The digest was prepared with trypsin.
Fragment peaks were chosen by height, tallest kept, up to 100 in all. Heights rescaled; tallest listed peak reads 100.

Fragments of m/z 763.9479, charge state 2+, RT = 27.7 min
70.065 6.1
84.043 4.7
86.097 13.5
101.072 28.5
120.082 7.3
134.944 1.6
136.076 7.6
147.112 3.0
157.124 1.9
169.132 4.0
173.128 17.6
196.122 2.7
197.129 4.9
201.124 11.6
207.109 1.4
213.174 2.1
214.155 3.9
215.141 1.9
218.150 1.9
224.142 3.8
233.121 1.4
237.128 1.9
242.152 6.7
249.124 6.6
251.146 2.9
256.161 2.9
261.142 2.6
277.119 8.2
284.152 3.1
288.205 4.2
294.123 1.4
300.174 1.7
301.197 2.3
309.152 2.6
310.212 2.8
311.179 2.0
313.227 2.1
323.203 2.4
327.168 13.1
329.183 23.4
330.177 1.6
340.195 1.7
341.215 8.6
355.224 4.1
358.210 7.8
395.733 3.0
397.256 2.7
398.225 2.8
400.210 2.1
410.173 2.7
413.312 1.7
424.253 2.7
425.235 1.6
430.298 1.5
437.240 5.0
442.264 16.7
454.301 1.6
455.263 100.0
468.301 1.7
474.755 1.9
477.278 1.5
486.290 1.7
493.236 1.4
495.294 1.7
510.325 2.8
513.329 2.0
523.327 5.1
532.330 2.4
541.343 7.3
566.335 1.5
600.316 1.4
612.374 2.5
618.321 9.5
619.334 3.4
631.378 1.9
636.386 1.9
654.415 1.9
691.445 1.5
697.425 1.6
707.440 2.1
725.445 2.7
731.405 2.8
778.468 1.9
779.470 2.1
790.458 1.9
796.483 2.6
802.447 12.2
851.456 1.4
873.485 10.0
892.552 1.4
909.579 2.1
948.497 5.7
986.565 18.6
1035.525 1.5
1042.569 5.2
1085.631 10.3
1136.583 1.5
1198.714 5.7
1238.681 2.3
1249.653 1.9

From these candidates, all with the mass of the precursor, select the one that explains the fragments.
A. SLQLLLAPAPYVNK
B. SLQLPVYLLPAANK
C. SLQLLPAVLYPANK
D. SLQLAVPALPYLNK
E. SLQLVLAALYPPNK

Best fit: E
b and y ions matched to peaks: 6 for A, 6 for B, 6 for C, 7 for D and 19 for E.

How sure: 99%
Fragment matches:
mz,ion
147.112,y1
358.210,y3
455.263,y4
618.321,y5
731.405,y6
802.447,y7
873.485,y8
437.240,y8²⁺
986.565,y9
1085.631,y10
1198.714,y11
201.124,b2
329.183,b3
442.264,b4
541.343,b5
654.415,b6
725.445,b7
796.483,b8
909.579,b9
340.195,y3-H2O
311.179,b3-H2O
424.253,b4-H2O
425.235,b4-NH3
523.327,b5-H2O
636.386,b6-H2O
707.440,b7-H2O
778.468,b8-H2O
779.470,b8-NH3
892.552,b9-NH3
173.128,a2
301.197,a3
214.155,LQ-CO internal
242.152,LQ internal
256.161,LAA internal
309.152,PPN internal
341.215,QLV internal
454.301,LQLV internal
70.065,Imm-P
84.043,Imm-Q-NH3
86.097,Imm-L/I
101.072,Imm-Q
136.076,Imm-Y
619.334,y5 13C